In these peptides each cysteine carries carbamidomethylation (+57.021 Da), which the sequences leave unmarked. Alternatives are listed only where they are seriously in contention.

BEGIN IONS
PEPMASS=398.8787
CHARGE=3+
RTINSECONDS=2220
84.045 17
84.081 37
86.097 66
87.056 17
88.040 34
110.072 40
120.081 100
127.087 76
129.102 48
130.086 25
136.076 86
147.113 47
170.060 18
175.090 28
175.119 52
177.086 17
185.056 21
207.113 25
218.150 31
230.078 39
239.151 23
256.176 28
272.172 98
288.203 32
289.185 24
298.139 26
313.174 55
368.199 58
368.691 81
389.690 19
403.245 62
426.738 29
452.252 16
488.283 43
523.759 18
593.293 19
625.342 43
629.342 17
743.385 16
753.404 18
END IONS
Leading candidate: DNIVQHAELR
Confidence: near certain
Could also be: none close
Modifications: none | Formula: C50H83N17O17 | Intensity explained: 40% | Cleavages seen: 7 of 9 | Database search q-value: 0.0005 | Order taken from the database: D1-N2, A7-E8
Fragment annotation:
mz,ion
175.119,y(1)
288.203,y(2)
488.283,y(4)
625.342,y(5)
313.174,y(5) 2+
753.404,y(6)
426.738,y(7) 2+
230.078,b(2)
368.199,y(6)-H2O 2+
368.691,y(6)-NH3 2+
88.040,a(1)
84.045,Imm-E-H2O
86.097,Imm-L/I
87.056,Imm-N
110.072,Imm-H

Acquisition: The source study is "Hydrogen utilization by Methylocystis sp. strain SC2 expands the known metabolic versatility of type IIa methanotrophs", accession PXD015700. The sample comes from Methylocystis hydrogenophila. Experimental condition: strain: SC2; material: cells. Protease: trypsin. Source instrument: Q Exactive.